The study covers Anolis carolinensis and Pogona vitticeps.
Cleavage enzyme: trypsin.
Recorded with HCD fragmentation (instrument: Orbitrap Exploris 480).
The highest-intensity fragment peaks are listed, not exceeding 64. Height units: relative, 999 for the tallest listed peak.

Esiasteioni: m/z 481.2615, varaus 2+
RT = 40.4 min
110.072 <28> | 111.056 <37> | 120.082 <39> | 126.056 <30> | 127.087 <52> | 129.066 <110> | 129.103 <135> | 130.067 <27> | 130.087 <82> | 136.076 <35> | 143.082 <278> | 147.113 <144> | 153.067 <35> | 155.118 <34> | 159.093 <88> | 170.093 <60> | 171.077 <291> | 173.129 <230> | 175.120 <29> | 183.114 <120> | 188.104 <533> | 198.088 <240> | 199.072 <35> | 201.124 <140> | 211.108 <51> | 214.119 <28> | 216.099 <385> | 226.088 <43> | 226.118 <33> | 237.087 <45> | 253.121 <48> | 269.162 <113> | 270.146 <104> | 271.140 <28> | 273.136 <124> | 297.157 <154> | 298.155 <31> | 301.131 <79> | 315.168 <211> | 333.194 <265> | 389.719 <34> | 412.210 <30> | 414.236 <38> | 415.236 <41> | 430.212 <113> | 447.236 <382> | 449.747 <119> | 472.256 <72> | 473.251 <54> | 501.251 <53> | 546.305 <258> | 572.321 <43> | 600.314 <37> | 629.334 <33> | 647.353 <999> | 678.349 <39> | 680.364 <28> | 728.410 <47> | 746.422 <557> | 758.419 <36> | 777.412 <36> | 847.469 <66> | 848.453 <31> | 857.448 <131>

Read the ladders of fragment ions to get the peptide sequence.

Precursor record: m/z 481.2615 | charge 2+ | neutral mass 960.508 Da.

From the C-terminus, the y series, with water plus one proton (19.018) as its origin:
y1 147.113: +128.095 = K
y2 333.194: +186.081 = W
y3 447.236: +114.042 = N
y4 546.305: +99.069 = V
y5 647.353: +101.048 = T
y6 746.422: +99.069 = V
y7 847.469: +101.047 = T
Intact peptide (MH+) less the final y ion: 114.05 = N

b ladder from the N-terminus, baseline proton = 1.007:
b2 216.099: +215.092 = a mass that would fit N + T, or Q + S
b3 315.168: +99.069 = V
b? 629.334: +314.166 = a mass that would fit K + W
MH+ minus water minus the last b ion: 314.17 = a mass that would fit K + W

The spectrum is assigned to NTVTVNWK, calculated mass 960.503 Da.

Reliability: high
Peak labels: y1 = 147.113 | y2 = 333.194 | y3 = 447.236 | y4 = 546.305 | y5 = 647.353 | y6 = 746.422 | y7 = 847.469 | b2 = 216.099 | b3 = 315.168 | b6 = 629.334 | y1-H2O = 129.103 | y1-NH3 = 130.087 | y3-NH3 = 430.212 | y6-H2O = 728.410 | y7-H2O 2+ = 415.236 | b2-H2O = 198.088 | b2-NH3 = 199.072 | b3-H2O = 297.157 | a2 = 188.104 | precursor-H2O 2+ = 472.256 | internal TV-CO = 173.129 | internal TV-H2O = 183.114 | internal TV = 201.124 | internal VN = 214.119 | internal NW-CO = 273.136 | internal NW = 301.131 | internal VTVN = 414.236 | internal TVNW = 501.251 | W immonium = 159.093